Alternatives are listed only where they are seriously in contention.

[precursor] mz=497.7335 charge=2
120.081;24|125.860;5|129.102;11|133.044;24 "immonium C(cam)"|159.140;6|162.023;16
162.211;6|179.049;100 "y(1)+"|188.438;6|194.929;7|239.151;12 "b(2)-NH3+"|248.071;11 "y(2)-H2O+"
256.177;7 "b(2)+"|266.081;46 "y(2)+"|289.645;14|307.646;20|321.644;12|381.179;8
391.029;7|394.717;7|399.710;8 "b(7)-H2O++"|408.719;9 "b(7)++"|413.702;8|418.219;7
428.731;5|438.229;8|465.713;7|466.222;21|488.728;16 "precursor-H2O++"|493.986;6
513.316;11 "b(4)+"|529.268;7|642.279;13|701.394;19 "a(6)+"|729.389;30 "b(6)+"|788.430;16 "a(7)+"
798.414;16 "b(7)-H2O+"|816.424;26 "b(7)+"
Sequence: VRKESESC(cam)
Confidence: 0.99
Chemical formula: C38H67N13O16S
Precursor mass error: -2.5 ppm
Intensity explained: 60%
Termini: one end was not made by the enzyme
Stretches of unproven order: V1-R2, K3-E4, S5-E6

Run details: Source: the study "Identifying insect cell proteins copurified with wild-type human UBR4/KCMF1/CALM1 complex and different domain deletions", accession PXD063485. Sample species: Trichoplusia ni. Experimental condition: strain: High Five cells; material: purified recombinant human UBR4/KCMF1/CALM1 complex with copurified insect proteins; extract: HisTrap affinity and size-exclusion purification. Proteolysis was carried out with Asp-N. Fragment spectra were generated by HCD and measured on Orbitrap Exploris 480.